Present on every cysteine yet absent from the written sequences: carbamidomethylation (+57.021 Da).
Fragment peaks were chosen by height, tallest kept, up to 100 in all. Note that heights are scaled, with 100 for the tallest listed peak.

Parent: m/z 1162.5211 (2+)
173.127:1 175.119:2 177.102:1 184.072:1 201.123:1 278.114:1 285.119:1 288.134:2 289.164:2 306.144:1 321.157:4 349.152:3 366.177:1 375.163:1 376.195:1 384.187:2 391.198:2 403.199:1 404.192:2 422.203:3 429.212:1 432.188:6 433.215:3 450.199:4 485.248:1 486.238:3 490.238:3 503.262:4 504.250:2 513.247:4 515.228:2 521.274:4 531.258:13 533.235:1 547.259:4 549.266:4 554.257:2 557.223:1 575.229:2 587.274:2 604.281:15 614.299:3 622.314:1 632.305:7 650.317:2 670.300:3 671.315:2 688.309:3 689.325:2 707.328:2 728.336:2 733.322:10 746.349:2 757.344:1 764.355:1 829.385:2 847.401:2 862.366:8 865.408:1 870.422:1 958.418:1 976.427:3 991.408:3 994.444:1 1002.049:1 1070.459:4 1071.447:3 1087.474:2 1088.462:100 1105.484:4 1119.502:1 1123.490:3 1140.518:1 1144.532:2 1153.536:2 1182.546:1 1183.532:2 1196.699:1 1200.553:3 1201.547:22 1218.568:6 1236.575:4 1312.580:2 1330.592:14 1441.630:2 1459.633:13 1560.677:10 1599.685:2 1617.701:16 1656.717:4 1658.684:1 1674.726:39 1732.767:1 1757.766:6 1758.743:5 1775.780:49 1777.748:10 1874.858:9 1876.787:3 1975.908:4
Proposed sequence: GSGFTVTGGTEELPEEEGGGGSGGR
Certainty: 99%
Competing matches: -
PTMs: none; Formula: C94H146N28O41; Theoretical neutral mass: 2323.0200 Da; Intensity explained: 83%; Backbone bonds with an ion: 20 of 24; Species: Homo sapiens; Precursor neutral mass: 2323.028 Da; Order not fixed by the main ion series: G1-F4
Peaks accounted for: 1088.462 is y12, 1775.780 is y19, 1674.726 is y18, 1201.547 is y13, 1617.701 is y17, 604.281 is y8, 1330.592 is y14, 531.258 is b6-H2O, 1459.633 is y15, 733.322 is y9, 1560.677 is y16, 1874.858 is y20, 862.366 is y10, 632.305 is b7-H2O, 432.188 is b5-H2O, 1218.568 is b13-H2O, 1757.766 is y19-H2O, 1758.743 is y19-NH3, 521.274 is a6, 1975.908 is y21, 1236.575 is b13, 450.199 is b5, 547.259 is y7, 1105.484 is b12-H2O, 321.157 is a4, 549.266 is b6, 1656.717 is y18-H2O, 1070.459 is y12-H2O, 991.408 is y11, 1123.490 is b12, 1071.447 is y12-NH3, 349.152 is b4, 490.238 is y6, 433.215 is y5, 422.203 is a5, 650.317 is b7, 689.325 is b8-H2O, 289.164 is y3, 847.401 is b10-H2O, 1441.630 is y15-H2O, 1312.580 is y14-H2O, 175.119 is y1, 288.134 is int. GFT-H2O, 746.349 is b9-H2O, 707.328 is b8, 1599.685 is y17-H2O, 1183.532 is y13-H2O, 764.355 is b9, 376.195 is y4, 201.123 is int. TV, 184.072 is b3-H2O, 994.444 is b11, 865.408 is b10, 306.144 is int. GFT, 173.127 is int. TV-CO

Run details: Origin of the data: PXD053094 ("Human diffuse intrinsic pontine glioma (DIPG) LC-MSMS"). Organism(s): Homo sapiens. Experimental condition: material: anti-Flag immunoprecipitate from whole-cell lysate; extract: Flag affinity pull-down, SDS-PAGE gel bands. Proteolytic enzyme: trypsin. Mass spectrometer Q Exactive HF, fragmentation HCD.